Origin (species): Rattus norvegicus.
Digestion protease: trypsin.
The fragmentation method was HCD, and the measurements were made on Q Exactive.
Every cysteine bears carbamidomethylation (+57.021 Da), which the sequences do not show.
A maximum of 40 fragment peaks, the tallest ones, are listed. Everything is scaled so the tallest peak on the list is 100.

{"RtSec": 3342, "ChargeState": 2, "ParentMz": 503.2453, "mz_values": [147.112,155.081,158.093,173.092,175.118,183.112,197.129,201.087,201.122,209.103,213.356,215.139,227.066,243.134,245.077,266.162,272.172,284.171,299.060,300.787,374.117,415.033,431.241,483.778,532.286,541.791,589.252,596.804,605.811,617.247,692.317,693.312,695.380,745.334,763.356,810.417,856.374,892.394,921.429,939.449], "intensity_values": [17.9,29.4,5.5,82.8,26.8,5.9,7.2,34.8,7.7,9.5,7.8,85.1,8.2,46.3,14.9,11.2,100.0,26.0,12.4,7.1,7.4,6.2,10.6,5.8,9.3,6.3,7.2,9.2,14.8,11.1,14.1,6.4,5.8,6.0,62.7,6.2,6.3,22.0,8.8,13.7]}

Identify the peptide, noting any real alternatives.
  LEACTFHK 0.99

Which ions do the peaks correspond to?
  147.112 y(1)
  215.139 a(2)
  243.134 b(2)
  266.162 y(2)-H2O
  284.171 y(2)
  431.241 y(3)
  532.286 y(4)
  692.317 y(5)
  745.334 y(6)-H2O
  763.356 y(6)
  892.394 y(7)